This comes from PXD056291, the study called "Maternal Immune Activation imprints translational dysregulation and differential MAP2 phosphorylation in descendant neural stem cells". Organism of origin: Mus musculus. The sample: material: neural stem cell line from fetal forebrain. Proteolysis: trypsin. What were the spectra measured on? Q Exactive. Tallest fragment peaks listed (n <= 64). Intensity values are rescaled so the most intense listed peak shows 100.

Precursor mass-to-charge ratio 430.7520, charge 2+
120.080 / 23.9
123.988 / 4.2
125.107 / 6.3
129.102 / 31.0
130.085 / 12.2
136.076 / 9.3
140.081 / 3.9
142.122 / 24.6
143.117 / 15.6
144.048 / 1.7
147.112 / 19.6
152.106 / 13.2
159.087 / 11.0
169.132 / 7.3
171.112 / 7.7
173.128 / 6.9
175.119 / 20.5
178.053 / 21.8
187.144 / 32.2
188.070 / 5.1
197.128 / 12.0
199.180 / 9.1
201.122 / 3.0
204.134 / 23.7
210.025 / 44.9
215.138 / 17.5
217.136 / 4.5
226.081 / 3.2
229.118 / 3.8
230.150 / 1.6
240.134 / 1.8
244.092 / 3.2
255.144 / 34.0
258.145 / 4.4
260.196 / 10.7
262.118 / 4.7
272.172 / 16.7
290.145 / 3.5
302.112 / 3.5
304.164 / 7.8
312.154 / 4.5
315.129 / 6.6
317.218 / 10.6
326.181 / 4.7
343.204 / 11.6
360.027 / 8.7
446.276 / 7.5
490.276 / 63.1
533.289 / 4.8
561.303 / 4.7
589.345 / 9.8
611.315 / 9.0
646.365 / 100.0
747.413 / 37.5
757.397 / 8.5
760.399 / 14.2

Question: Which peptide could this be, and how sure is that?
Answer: LTGVFAPR, 90%

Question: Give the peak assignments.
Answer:
ion	m/z
imm(F)	120.08
y1	175.12
a2	187.14
b2-18	197.13
b2	215.14
int. TGV-18	240.13
y2-17	255.14
int. TGV	258.15
y2	272.17
int. GVF	304.16
y3-17	326.18
y3	343.20
y4	490.28
y6	646.37
y7	747.41

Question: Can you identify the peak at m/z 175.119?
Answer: Peak at m/z 175.119, assigned y1: the last residue (R), charge 1+.

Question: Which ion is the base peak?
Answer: m/z 646.365 is assigned as y6, that is, the last 6 residues (GVFAPR), charge 1+.

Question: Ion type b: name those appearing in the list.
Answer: b2.